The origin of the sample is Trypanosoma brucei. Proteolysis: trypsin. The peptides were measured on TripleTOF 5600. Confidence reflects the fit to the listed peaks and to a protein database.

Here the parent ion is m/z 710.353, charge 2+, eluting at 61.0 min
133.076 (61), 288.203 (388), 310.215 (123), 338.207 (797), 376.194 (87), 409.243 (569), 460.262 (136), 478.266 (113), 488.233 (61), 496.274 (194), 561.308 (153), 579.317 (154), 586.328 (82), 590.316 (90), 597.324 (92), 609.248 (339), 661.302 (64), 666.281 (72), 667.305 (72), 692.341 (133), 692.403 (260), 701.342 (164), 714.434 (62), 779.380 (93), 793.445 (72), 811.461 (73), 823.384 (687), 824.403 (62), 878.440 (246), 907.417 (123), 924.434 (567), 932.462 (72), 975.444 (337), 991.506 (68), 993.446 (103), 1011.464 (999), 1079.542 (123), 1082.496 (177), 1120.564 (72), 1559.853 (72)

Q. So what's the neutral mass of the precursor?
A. Evaluating 2 × (m/z − 1.00728) gives 1418.691 Da.

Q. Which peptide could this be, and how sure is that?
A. [-17.0265]-QLLASTLTC[+45.9877]GDLR
How sure: very high, 99%

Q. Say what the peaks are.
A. y2 288.203 | a3 310.215 | b3 338.207 | b4 409.243 | y4 460.262 | b5-H2O 478.266 | b5 496.274 | b6-H2O 579.317 | b6 597.324 | y5 609.248 | b7-H2O 692.403 | prec-H2O^2+ 701.342 | b8-H2O 793.445 | b8 811.461 | y7 823.384 | y8-NH3 907.417 | y8 924.434 | y9-H2O 993.446 | y9 1011.464 | y10 1082.496

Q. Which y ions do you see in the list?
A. y2, y4, y5, y7, y8, y9 and y10.

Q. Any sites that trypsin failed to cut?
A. None.